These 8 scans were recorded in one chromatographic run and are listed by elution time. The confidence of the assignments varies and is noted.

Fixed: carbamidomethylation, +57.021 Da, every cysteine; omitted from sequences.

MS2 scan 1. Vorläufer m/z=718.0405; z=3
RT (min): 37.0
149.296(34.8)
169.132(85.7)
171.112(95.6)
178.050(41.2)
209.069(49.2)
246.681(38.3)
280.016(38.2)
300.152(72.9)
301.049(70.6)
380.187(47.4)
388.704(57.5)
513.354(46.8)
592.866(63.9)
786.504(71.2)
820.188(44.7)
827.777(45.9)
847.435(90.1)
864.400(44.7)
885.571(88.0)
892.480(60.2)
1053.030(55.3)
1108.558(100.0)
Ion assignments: no ion series assigned
Hits: no peptide assigned
Neutral mass: 2151.100 Da

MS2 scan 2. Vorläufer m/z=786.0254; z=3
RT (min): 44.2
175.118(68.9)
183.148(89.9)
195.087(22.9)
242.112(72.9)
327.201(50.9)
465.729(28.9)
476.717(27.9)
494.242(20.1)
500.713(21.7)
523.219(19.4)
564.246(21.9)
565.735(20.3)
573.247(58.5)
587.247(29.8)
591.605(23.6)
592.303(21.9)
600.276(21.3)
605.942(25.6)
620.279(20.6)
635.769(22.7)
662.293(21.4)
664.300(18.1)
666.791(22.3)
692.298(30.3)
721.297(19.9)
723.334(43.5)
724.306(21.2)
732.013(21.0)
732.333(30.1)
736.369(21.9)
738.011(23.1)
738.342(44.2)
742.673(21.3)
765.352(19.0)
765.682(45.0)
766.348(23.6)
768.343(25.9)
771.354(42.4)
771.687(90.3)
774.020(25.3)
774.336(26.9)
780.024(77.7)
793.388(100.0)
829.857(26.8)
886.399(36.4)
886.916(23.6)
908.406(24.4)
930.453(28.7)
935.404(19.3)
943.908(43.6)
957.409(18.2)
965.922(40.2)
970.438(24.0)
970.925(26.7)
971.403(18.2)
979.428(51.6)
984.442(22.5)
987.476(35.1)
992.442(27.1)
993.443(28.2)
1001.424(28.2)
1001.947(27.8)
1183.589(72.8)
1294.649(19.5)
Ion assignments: y1 (175.12); y6 (736.37); y7 (793.39); y8 (930.45); y8++ (465.73); y9 (987.48); y9++ (494.24); y11 (1183.59); y11++ (592.30); y17++ (965.92); y20+++ (738.01); b3 (242.11); b7 (692.30); b11++ (587.25); b12++ (635.77); y5-NH3 (620.28); y9-NH3 (970.44); y12-H2O (1294.65); y17-NH3++ (957.41); y18-H2O++ (992.44); b18-H2O++ (908.41); a7 (664.30); prec-H2O+++ (780.02); y20+++ M+1 (738.34)
Hits:
* SGPIADIHTNEPVGHGVNNSFR + a calcium ion in place of two protons (+37.947 Da) (site open): 40%
* another sequence or form: 60%
Neutral mass: 2355.054 Da

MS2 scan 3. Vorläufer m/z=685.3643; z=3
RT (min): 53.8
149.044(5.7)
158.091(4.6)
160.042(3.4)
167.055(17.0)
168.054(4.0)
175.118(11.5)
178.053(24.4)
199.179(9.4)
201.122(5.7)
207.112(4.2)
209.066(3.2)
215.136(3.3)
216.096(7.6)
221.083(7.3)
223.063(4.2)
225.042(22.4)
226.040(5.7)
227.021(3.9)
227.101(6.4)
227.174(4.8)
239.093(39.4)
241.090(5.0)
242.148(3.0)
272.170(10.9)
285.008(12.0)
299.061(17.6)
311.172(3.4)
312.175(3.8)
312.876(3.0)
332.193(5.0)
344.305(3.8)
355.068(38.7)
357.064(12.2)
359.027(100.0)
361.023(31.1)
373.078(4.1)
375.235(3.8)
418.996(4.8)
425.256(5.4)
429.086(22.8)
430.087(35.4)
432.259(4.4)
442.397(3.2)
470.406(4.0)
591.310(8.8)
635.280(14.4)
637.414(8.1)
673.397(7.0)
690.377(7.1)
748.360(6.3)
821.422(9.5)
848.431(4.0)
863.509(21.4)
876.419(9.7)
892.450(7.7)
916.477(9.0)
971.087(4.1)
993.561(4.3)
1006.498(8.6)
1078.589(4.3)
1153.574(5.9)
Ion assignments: y1 (175.12); y2 (312.18); y3 (425.26); y5 (637.41); y7 (863.51); y7++ (432.26); y9 (1078.59); b5 (635.28); b6 (748.36); b7 (876.42); y1-NH3 (158.09)
Hits:
* REGYELQVSQPEVILHR via the M+1 peak: 90%
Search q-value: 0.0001; Source protein: Large ribosomal subunit assembly factor BipA (bipA, A0A0K2GJ89); Neutral mass: 2053.071 Da (M+1 peak)

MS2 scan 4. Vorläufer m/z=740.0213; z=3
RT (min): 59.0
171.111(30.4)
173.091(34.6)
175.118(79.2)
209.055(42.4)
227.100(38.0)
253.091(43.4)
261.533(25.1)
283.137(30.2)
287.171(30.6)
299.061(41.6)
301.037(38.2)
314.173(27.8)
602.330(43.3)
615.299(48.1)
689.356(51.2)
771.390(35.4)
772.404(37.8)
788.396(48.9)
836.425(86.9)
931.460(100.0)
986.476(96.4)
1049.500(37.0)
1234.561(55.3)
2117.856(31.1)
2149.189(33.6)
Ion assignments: y1 (175.12); y5 (602.33); y6 (689.36); y7 (836.43); b5 (615.30); b7 (771.39); b9 (1049.50); b12 (1234.56)
Hits:
* RLTDEVGYDGGAFFSPDSKR via the M+1 peak: 90%
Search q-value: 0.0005; Source protein: TolB protein (NITMOv2_4438, A0A0K2GJK9); Neutral mass: 2217.042 Da (M+1 peak)

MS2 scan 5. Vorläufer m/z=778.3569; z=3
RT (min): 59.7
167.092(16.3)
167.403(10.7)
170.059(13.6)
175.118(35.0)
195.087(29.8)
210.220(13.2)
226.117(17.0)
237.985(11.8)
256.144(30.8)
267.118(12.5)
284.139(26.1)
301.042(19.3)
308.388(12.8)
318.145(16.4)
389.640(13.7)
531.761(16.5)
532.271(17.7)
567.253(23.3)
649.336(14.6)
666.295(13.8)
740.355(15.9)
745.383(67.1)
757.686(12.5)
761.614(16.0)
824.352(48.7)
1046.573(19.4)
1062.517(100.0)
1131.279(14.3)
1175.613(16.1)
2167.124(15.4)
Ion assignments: y1 (175.12); y7 (745.38); y10 (1062.52); y10++ (531.76); b2 (195.09); b6 (567.25); b8 (824.35); a2 (167.09); internal QP (226.12); internal PW-CO (256.14); internal PW (284.14); internal YPG (318.15)
Hits:
* GHVSADEQPWYPGYPEGSSLR via the M+1 peak: 90%
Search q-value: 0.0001; Source protein: Putative Cytochrome c-type protein (NITMOv2_3674, A0A0K2GGJ9); Neutral mass: 2332.049 Da (M+1 peak)

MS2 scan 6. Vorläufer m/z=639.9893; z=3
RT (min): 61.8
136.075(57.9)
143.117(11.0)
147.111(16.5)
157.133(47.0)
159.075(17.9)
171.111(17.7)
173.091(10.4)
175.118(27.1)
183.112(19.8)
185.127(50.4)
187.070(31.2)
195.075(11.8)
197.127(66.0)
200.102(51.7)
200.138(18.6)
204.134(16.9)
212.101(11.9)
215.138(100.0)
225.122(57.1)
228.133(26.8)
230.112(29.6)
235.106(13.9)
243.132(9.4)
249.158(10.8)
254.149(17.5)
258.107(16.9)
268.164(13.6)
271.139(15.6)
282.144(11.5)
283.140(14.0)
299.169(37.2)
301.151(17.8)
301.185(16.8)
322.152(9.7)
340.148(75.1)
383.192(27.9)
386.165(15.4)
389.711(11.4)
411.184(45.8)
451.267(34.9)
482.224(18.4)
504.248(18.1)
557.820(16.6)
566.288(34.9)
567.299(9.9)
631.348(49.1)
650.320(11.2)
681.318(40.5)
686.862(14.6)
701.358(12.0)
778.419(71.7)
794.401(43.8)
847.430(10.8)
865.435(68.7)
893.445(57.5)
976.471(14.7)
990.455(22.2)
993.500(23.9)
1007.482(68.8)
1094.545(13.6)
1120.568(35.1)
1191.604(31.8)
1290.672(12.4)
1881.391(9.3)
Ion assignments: y1 (147.11); y2 (204.13); y3 (301.19); y6 (631.35); y7 (778.42); y7++ (389.71); y8 (893.45); y9 (1007.48); y9++ (504.25); y10 (1120.57); y11 (1191.60); y12 (1290.67); b2 (243.13); y9-NH3 (990.46); y13-NH3++ (701.36); b2-H2O (225.12); b3-H2O (340.15); b4-H2O (411.18); b5-H2O (482.22); a2 (215.14); internal VA-CO (143.12); internal AL-CO (157.13); internal DA-CO (159.08); internal VA (171.11); internal AL (185.13); internal DA (187.07); internal AQ (200.10); internal QV-CO (200.14); internal QV (228.13); internal FS (235.11); internal DAA (258.11); internal AAQ (271.14); internal AQV (299.17); internal DAAQ (386.17)
Hits:
* ELDAAQVALNN[Deamidated]FSSRPGK: 98%
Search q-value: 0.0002; Source protein: Putative dihem cytochrome c (NITMOv2_0741, A0A0K2G990); Neutral mass: 1916.946 Da

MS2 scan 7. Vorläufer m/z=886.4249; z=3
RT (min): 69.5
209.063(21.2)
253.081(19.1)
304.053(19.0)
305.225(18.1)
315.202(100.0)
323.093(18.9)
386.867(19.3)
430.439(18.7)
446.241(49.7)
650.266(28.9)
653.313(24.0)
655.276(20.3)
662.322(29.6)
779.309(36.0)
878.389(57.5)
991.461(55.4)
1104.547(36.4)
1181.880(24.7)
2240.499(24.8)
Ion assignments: y3 (315.20); y4 (446.24); y13++ (662.32); b7 (650.27); b8 (779.31); b9 (878.39); b10 (991.46); b11 (1104.55); y13-H2O++ (653.31)
Hits:
* MN[Ammonia-loss]GVGAHEVIIETPGHTEGLADMPAK: 35%
* another sequence or form: 65%
Neutral mass: 2656.253 Da

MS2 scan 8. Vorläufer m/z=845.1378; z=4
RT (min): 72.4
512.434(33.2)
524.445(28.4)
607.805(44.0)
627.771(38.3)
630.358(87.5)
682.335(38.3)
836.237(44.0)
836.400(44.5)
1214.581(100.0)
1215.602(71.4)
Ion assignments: y6 (630.36); y11 (1214.58); y11++ (607.81)
Hits:
* EAEGTAGSSPNHPVDGWEPLMPETEQPSTLGR via the M+1 peak: 60%
* another sequence or form: 40%
Neutral mass: 3376.522 Da (M+1 peak)

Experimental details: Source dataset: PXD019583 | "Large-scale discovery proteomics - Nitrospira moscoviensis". Organism of origin: Nitrospira moscoviensis. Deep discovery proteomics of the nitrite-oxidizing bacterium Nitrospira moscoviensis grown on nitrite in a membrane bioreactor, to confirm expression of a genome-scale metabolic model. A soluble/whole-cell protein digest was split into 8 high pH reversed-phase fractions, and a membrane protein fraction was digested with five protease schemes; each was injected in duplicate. The enzyme used for digestion was trypsin. These spectra were measured on Q Exactive.